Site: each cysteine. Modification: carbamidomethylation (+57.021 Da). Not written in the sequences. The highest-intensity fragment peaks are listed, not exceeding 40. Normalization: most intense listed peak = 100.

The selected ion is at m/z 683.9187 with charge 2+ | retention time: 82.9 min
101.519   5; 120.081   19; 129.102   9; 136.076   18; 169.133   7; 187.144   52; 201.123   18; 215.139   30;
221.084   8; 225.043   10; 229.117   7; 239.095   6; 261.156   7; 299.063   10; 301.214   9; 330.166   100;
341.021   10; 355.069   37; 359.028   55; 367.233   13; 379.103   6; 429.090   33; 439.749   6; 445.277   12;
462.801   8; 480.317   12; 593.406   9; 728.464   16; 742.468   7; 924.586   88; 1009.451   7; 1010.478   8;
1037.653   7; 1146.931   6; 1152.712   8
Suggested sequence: TLDIPVGLILANK
Estimated confidence: almost certain, 99%
PTMs: none | Theoretical neutral mass: 1365.8232 Da | Explained intensity: 59% | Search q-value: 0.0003 | Organism: Segatella baroniae
Assigned peaks:
101.519   5 unknown; 120.081   19 unknown; 129.102   9 y1-H2O; 136.076   18 unknown; 169.133   7 unknown; 187.144   52 a2; 201.123   18 LD-CO internal; 215.139   30 b2;
221.084   8 unknown; 225.043   10 unknown; 229.117   7 LD internal; 239.095   6 unknown; 261.156   7 y2; 299.063   10 unknown; 301.214   9 unknown; 330.166   100 b3;
341.021   10 unknown; 355.069   37 unknown; 359.028   55 unknown; 367.233   13 IPVG internal; 379.103   6 unknown; 429.090   33 unknown; 439.749   6 unknown; 445.277   12 y4;
462.801   8 y9++; 480.317   12 PVGLI internal; 593.406   9 PVGLIL internal; 728.464   16 y7; 742.468   7 unknown; 924.586   88 y9; 1009.451   7 unknown; 1010.478   8 unknown;
1037.653   7 unknown; 1146.931   6 unknown; 1152.712   8 y11

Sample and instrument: Source species: Segatella baroniae B14. The sample: strain: B14; material: cells; medium: M2-B. Digestion: trypsin. MS instrument: Q Exactive HF | fragmentation: HCD.